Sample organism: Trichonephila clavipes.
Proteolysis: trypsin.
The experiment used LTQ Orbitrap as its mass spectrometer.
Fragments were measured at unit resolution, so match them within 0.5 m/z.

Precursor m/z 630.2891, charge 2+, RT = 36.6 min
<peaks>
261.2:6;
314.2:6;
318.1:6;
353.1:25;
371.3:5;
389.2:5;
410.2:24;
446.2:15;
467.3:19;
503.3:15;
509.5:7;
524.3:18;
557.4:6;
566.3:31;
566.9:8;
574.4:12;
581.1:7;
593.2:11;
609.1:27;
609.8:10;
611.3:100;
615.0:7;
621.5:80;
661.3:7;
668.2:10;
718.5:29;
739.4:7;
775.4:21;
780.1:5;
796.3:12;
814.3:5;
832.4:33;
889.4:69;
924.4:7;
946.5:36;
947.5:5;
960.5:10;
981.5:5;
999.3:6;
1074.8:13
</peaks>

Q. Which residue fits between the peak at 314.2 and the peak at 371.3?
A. The interval measures 57.1 and matches glycine (G), residue mass 57.0.

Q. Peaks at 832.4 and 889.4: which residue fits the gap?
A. A residue mass of 57.0, that of glycine (G), matches the observed gap of 57.0.

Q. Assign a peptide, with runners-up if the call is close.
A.
- AGGAGGGGSGAGGAGGGGK, strong

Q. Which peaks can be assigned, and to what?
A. 261.2 = y3; 314.2 = b5; 318.1 = y4; 353.1 = b6-18; 371.3 = b6; 410.2 = b7-18; 446.2 = y6; 467.3 = b8-18; 503.3 = y7; 566.3 = y17^2; 611.3 = b10-18; 621.5 = parent-18^2; 739.4 = b12-18; 775.4 = y11; 796.3 = b13-18; 832.4 = y12; 889.4 = y13; 924.4 = b15-18; 946.5 = y14; 947.5 = y14+i; 981.5 = b16-18; 999.3 = b16; 1074.8 = y16

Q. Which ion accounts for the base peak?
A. The identity of the m/z 611.3 peak is b10-18: the first 10 residues (AGGAGGGGSG), charge 1+ after loss of water.